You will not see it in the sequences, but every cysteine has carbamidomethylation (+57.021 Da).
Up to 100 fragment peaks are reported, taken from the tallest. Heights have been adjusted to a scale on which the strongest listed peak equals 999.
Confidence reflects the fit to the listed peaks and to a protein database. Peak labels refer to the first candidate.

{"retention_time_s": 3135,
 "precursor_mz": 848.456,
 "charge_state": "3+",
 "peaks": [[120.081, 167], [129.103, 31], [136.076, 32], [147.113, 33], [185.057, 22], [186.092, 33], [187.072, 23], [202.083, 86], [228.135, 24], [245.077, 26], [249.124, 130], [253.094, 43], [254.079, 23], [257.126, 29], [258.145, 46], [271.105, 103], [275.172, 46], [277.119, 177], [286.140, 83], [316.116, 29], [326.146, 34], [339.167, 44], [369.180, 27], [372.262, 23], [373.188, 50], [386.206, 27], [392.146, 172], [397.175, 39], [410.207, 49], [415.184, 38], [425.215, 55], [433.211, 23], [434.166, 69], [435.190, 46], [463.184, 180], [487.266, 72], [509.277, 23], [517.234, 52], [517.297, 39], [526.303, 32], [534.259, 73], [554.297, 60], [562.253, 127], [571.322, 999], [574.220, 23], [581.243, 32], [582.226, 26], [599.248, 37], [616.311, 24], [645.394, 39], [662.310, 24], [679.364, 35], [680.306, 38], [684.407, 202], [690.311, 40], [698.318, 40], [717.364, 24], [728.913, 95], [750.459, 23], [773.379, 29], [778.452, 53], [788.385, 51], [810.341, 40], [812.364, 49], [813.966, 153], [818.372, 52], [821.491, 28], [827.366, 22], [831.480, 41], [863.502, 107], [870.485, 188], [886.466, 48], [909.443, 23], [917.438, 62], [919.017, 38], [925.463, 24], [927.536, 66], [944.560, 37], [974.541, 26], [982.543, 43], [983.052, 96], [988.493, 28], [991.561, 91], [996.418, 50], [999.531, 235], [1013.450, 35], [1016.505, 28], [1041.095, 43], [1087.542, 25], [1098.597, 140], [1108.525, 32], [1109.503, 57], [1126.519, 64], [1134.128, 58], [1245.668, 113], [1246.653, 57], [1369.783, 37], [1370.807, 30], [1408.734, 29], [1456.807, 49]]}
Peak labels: 147.113: y1 +K; 275.172: y2 +Q; 517.297: y4 +IE; 645.394: y5 +K; 831.480: y6 +W; 944.560: y7 +L; 1369.783: y12; 1456.807: y13 +S; 728.913: y13++; 778.452: y14++ +V; 813.966: y15++ +A; 863.502: y16++ +V; 927.536: y17++ +Q; 991.561: y18++ +Q; 1041.095: y19++ +V; 1134.128: y21++ +DA; 277.119: b2 +FE; 392.146: b3 +D; 463.184: b4 +A; 562.253: b5 +V; 690.311: b6 +Q; 818.372: b7 +Q; 917.438: b8 +V; 1087.542: b10 +AV; 129.103: y1-H2O; 258.145: y2-NH3; 386.206: y3-H2O; 919.017: y17-NH3++; 983.052: y18-NH3++; 249.124: a2; 435.190: a4; 534.259: a5; 286.140: internal-DAV; 316.116: internal-EDA; 415.184: internal-EDAV; 120.081: Imm-F
Best candidate: FEDAVQQVAVSPSGALLWKIEQK
Confidence: 99%
PTMs: none
Formula: C116H183N29O35
Matched intensity: 39%
Protein match: Tectonin beta-propeller repeat-containing protein 2 (TECPR2, O15040)
Residues: 847-869
Taxon: Homo sapiens

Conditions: The sample was taken from Homo sapiens. The proteins underwent trypsin digestion. Note that fragmentation was by HCD.